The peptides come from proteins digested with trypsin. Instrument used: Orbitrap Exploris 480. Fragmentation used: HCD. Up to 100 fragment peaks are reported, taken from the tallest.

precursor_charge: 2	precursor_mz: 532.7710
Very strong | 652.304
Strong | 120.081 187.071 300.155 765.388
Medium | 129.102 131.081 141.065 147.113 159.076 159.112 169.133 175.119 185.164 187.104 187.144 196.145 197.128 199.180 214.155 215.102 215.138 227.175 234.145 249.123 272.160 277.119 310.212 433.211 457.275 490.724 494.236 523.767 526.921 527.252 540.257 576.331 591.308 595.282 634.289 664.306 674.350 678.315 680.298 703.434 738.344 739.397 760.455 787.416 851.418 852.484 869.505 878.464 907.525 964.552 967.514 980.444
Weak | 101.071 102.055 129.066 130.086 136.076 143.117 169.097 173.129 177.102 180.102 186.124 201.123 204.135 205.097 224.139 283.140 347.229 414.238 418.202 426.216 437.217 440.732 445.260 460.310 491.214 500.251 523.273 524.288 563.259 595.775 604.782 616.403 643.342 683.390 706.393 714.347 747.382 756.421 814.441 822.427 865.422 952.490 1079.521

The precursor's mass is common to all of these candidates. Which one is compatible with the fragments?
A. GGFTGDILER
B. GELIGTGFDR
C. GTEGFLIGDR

Selected: B, GELIGTGFDR.

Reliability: near certain, 99%
Annotated peaks: imm(E) at 102.06 | imm(F) at 120.08 | a2 at 159.08 | y1 at 175.12 | int(GF-28) at 177.10 | b2 at 187.07 | int(LI-28) at 199.18 | int(GF) at 205.10 | int(LI) at 227.18 | a3 at 272.16 | b3 at 300.16 | y3 at 437.22 | y4 at 494.24 | precursor-18^2 at 523.77 | y5 at 595.28 | y6-18 at 634.29 | y6 at 652.30 | y7-18 at 747.38 | y7 at 765.39 | y8 at 878.46
Probably mixed in: TGFGSGVIISK/2 at m/z 533.30, with y1 at 147.11 | y2 at 234.15 | y3 at 347.23 | y4 at 460.31 | y6 at 616.40 | y7 at 703.43 | y8 at 760.46 | y9 at 907.53